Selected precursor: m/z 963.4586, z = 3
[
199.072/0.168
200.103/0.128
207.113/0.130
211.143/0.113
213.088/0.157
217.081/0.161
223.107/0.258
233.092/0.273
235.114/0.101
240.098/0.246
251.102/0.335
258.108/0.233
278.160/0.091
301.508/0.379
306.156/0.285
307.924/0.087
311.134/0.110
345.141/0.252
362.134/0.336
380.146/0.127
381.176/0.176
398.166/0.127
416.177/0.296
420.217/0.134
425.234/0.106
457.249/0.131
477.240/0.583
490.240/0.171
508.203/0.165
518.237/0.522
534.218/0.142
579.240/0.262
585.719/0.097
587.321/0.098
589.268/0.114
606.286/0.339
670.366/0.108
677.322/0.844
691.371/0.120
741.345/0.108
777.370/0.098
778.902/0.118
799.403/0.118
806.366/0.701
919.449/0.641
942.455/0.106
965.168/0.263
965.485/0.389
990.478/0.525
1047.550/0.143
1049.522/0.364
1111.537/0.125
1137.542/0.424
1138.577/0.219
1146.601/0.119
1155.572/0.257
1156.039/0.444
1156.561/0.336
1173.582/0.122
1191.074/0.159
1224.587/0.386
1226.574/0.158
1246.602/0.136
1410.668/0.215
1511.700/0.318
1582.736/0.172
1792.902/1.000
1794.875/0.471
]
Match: YSEQAPDPAHPLATWSFALEAEGSGTR, probability 0.99
Elemental formula: C128H186N34O43
Monoisotopic mass: 2887.3413 Da
Precursor error: +4.4 ppm
Intensity explained: 72%
Backbone bonds with an ion: 19 of 26
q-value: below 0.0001
Neutral mass: 2887.354 Da
Stretches of unproven order: Y1-S2, P6-D7, P8-A9, P11-L12, S24-R27
Peak identities: 199.072: int(SE-H2O), 200.103: int(QA), 211.143: int(PL), 213.088: int(PD), 217.081: int(SE), 223.107: a2, 233.092: b2-H2O, 240.098: int(EQ-H2O), 251.102: b2, 258.108: int(EQ), 306.156: int(PAH), 345.141: int(SEQ), 362.134: b3-H2O, 380.146: b3, 381.176: int(APDP), 416.177: int(SEQA), 420.217: y4, 477.240: y5, 508.203: b4, 518.237: int(PDPAH), 579.240: b5, 589.268: y6-NH3, 606.286: y6, 677.322: y7, 806.366: y8, 919.449: y9, 965.485: y18(2+), 990.478: y10, 1049.522: y20(2+), 1137.542: y11, 1155.572: y22(2+), 1191.074: y23(2+), 1224.587: y12, 1226.574: b23-NH3(2+), 1246.602: y24-NH3(2+), 1410.668: y13, 1511.700: y14, 1582.736: y15, 1792.902: y17

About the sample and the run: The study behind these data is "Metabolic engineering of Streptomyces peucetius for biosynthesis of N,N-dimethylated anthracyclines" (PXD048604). Origin (species): Streptomyces peucetius subsp. caesius. The digestion used trypsin. The instrument in this experiment was Q Exactive HF; ions were fragmented by HCD.